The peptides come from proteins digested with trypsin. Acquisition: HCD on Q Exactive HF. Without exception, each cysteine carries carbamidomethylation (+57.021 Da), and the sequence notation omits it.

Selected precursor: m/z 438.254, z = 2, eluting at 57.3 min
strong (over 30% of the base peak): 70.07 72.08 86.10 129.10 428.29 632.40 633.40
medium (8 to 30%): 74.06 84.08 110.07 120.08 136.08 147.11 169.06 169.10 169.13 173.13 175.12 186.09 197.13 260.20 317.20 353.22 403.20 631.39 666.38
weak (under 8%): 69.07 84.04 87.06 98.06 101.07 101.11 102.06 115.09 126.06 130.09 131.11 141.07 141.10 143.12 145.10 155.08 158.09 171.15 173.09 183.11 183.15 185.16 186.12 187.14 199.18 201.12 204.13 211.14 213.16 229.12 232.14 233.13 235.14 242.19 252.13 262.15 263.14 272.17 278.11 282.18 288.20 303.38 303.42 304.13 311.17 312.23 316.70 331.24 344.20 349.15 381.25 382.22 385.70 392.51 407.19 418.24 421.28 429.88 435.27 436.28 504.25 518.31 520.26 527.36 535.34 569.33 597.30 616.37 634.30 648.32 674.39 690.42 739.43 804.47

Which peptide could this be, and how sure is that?
ANYVPALK (0.99)

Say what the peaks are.
70.07 Imm-P; 72.08 Imm-V; 84.08 Imm-K-NH3; 86.10 Imm-L/I; 87.06 Imm-N; 101.11 Imm-K; 129.10 y1-H2O; 130.09 y1-NH3; 136.08 Imm-Y; 147.11 y1; 158.09 a2; 169.06 b2-NH3; 186.09 b2; 242.19 y2-H2O; 260.20 y2; 282.18 PAL internal; 331.24 y3; 349.15 b3; 381.25 VPAL internal; 428.29 y4; 527.36 y5; 690.42 y6; 804.47 y7

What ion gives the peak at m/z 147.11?
The ion y1 accounts for m/z 147.11: the last residue (K), charge 1+.

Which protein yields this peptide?
Protein ELYS (AHCTF1, Q8WYP5), residues 962 to 969.